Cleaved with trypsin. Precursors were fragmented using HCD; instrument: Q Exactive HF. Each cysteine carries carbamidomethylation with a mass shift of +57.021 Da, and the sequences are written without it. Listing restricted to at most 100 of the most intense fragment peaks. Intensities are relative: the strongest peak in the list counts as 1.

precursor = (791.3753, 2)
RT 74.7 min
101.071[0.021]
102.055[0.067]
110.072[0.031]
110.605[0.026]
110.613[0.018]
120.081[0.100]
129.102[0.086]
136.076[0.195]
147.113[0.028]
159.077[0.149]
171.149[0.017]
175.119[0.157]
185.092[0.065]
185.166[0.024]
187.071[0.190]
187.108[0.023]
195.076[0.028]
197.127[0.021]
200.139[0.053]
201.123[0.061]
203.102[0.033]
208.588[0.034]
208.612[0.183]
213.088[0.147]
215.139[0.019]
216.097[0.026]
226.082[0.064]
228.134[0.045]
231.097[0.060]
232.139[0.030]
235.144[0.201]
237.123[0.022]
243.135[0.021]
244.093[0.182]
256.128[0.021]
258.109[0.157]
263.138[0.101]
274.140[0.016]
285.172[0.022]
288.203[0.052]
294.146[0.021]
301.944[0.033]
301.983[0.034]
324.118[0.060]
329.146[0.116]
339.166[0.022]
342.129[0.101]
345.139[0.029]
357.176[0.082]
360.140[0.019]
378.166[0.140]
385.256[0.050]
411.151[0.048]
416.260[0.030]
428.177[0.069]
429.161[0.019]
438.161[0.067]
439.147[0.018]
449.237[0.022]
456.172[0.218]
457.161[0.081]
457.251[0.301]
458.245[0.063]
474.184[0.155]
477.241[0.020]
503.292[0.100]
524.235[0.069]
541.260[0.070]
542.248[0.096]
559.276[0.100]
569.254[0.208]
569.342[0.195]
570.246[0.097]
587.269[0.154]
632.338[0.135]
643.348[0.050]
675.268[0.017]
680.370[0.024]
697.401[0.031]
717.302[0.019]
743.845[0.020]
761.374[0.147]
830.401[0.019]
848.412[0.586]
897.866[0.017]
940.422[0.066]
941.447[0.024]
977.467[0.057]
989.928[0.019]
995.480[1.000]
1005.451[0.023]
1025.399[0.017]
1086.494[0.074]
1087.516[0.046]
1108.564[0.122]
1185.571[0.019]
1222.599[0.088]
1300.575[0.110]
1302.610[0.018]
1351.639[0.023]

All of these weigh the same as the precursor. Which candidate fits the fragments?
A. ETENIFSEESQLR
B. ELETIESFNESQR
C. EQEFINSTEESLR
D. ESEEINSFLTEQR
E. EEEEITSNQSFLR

A, sequence ETENIFSEESQLR. b and y ions with a match: 15 for A, 2 for B, 3 for C, 1 for D and 2 for E.

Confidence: near certain
Identified fragments:
101.07 imm(Q)
102.06 a1
120.08 imm(F)
175.12 y1
200.14 int. NI-CO
203.10 a2
213.09 b2-H2O
216.10 int. SQ
226.08 int. EN-H2O
228.13 int. NI
231.10 b2
244.09 int. EN
288.20 y2
339.17 int. ENI-H2O
342.13 b3-H2O
345.14 int. TEN
357.18 int. ENI
360.14 b3
416.26 y3
456.17 b4-H2O
457.16 b4-NH3
474.18 b4
503.29 y4
559.28 a5
569.25 b5-H2O
570.25 b5-NH3
587.27 b5
632.34 y5
717.30 b6-NH3
761.37 y6
830.40 y7-H2O
848.41 y7
977.47 y8-H2O
995.48 y8
1108.56 y9
1222.60 y10
1351.64 y11